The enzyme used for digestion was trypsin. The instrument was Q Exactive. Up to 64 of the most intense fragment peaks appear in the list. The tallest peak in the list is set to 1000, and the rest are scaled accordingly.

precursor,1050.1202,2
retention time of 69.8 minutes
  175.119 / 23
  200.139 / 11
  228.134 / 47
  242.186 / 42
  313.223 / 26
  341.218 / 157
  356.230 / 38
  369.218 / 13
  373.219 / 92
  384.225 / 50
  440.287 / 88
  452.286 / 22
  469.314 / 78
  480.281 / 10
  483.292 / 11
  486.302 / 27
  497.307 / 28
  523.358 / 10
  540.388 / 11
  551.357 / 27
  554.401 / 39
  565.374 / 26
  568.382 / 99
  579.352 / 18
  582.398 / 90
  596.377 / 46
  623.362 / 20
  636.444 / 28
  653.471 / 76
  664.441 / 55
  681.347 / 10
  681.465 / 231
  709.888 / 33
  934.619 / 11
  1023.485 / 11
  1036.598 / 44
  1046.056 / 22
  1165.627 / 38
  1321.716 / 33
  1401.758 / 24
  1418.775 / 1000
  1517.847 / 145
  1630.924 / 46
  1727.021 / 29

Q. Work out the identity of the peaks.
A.
m/z 175.119: y1
m/z 200.139: internal NL-CO
m/z 228.134: internal NL
m/z 242.186: b2
m/z 341.218: internal NLL
m/z 356.230: b3
m/z 373.219: y3
m/z 440.287: internal NLLV
m/z 452.286: b4-NH3
m/z 469.314: b4
m/z 486.302: y4
m/z 554.401: a5
m/z 565.374: b5-NH3
m/z 582.398: b5
m/z 623.362: y5
m/z 653.471: a6
m/z 664.441: b6-NH3
m/z 681.465: b6
m/z 709.888: y14 2+
m/z 1036.598: y10
m/z 1165.627: y11
m/z 1321.716: y13
m/z 1401.758: y14-NH3
m/z 1418.775: y14
m/z 1517.847: y15
m/z 1630.924: y16
m/z 1727.021: b17

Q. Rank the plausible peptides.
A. LKNLLVPGVEGGVTVHIPTR - 99%

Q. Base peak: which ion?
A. m/z 1418.775 is due to y14, that is, the last 14 residues (PGVEGGVTVHIPTR), charge 1+.

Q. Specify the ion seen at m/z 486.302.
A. The peak at m/z 486.302 is y4: the last 4 residues (IPTR), charge 1+.

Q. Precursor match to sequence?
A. Calc. m/z 1050.1204, error -0.2 ppm.